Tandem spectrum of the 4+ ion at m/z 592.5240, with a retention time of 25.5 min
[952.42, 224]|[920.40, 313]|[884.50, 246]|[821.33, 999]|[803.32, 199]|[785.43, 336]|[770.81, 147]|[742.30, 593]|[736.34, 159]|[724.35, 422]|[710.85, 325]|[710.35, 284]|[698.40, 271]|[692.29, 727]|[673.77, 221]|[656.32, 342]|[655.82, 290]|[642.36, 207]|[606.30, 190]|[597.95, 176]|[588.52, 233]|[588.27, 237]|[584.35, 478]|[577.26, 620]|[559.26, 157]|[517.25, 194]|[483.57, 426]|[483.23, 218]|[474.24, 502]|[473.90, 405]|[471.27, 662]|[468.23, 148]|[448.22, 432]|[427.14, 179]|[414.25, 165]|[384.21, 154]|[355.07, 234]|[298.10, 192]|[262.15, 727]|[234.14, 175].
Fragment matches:
262.15: y2+
298.10: int(HC(cam))
384.21: b7-H2O++
427.14: int(HC(cam)E)
448.22: y4+
471.27: b4+
483.23: b12+++
577.26: y5+
584.35: b5+
588.27: parent-NH3++++
588.52: parent-NH3++++ M+1
655.82: b11++
656.32: b11++ M+1
673.77: y11++
692.29: y6+
698.40: b6+
724.35: b12++
742.30: y12++
785.43: b7+
803.32: y7-H2O+
821.33: y7+
884.50: b8+
920.40: y8+
Proposed peptide: (cam)-RVSALNSVHC(cam)EHVEDEGESR (prob. 55%) or other (prob. 45%)

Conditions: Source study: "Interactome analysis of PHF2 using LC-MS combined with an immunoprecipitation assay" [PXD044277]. In terms of species, the sample is from Homo sapiens. HepG2 cells transfected with Flag/SBP-PHF2; anti-Flag or streptavidin affinity pull-down; SDS-PAGE, in-gel reduction, alkylation and trypsin digestion; nanoLC (Easy nLC-1000) Q Exactive, data-dependent top-20 MS/MS, 70 min gradient. Sample conditions: strain: HepG2; material: cells; genotype: overexpression of Flag/SBP-tagged PHF2; extract: streptavidin affinity pull-down; treatment: bait: Flag/SBP-PHF2. The proteins underwent trypsin digestion. These are HCD spectra acquired on Q Exactive.